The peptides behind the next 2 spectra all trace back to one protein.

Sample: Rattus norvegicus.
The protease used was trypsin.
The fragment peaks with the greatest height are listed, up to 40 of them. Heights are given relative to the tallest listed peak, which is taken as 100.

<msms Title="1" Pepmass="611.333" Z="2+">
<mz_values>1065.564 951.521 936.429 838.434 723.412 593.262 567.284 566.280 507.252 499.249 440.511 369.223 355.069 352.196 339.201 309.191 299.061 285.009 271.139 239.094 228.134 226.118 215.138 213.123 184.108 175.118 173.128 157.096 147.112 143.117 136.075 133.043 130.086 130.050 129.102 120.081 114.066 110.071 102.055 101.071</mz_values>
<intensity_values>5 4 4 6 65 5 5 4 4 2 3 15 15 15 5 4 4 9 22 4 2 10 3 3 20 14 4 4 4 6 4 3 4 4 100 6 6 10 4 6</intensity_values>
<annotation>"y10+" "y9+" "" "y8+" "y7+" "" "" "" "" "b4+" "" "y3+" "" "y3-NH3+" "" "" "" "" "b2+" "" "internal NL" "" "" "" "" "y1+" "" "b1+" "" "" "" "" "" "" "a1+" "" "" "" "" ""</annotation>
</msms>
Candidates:
1. [Carbamidomethyl]-VNLDPASVPPR 0.90

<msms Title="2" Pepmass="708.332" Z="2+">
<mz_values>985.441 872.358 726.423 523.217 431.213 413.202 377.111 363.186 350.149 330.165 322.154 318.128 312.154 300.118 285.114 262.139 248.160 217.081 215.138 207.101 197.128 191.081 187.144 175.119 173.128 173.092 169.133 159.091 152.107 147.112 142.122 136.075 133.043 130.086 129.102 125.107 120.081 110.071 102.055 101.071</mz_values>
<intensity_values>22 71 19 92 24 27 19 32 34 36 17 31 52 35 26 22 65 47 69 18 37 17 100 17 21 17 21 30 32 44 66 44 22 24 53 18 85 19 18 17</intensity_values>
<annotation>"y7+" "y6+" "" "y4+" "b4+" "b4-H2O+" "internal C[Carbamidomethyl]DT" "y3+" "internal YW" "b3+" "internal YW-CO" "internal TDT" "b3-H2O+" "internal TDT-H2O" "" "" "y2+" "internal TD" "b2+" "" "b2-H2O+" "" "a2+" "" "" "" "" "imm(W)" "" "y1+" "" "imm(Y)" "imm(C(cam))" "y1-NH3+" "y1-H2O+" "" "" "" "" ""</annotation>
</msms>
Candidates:
1. LTDTLYWC[Carbamidomethyl]DTK 0.99

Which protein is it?
Pro-epidermal growth factor (Egf, P07522).

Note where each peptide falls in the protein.
VNLDPASVPPR (284-294), LTDTLYWCDTK (654-664).

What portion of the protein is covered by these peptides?
Together they cover 22 out of 1133 residues (2%).